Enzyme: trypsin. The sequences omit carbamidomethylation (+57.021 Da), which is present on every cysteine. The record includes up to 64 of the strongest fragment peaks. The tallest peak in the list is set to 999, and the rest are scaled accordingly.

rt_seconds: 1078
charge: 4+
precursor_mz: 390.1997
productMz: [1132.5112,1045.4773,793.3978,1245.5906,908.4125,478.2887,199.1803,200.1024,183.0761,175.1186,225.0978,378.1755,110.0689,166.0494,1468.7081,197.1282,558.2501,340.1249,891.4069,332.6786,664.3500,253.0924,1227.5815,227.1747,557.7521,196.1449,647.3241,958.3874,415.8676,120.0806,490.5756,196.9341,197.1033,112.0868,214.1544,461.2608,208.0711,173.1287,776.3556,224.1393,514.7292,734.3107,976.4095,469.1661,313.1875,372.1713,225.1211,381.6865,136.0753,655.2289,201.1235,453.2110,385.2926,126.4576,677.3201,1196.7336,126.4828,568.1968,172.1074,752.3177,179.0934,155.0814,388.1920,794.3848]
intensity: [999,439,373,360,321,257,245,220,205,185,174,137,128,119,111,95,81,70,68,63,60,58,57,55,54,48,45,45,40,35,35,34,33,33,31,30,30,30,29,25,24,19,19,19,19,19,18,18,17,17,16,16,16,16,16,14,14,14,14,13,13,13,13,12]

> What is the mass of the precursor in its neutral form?
In daltons, 1556.770, from (m/z − 1.00728) × 4.

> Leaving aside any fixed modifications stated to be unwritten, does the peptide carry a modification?
No modifications to list.

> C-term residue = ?
R = arginine.

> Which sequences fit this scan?
AQLLSHDEGEFRR
Confidence: very strong

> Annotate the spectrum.
110.0689  imm(H)
112.0868  imm(R-NH3)
120.0806  imm(F)
172.1074  a2+
173.1287  LS-CO internal
175.1186  y1+
183.0761  b2-NH3+
197.1033  SH-CO internal
199.1803  LL-CO internal
200.1024  b2+
201.1235  LS internal
225.0978  SH internal
227.1747  LL internal
253.0924  HD internal
313.1875  b3+
332.6786  y5++
340.1249  SHD internal
378.1755  y9+++
388.1920  y6-H2O++
415.8676  y10+++
453.2110  LSHD internal
461.2608  y3-NH3+
469.1661  SHDE internal
478.2887  y3+
514.7292  y8-NH3++
557.7521  y9-H2O++
558.2501  y9-NH3++
647.3241  y5-NH3+
664.3500  y5+
776.3556  y6-NH3+
793.3978  y6+
908.4125  y7+
1045.4773  y8+
1132.5112  y9+
1245.5906  y10+
1468.7081  y12-H2O+

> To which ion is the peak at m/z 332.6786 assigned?
Assignment for m/z 332.6786: y5++, i.e. the last 5 residues (GEFRR), charge 2+.

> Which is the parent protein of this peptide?
Kinesin light chain (SMACR_06355, A0A8S8ZHW1), residues 631 to 643.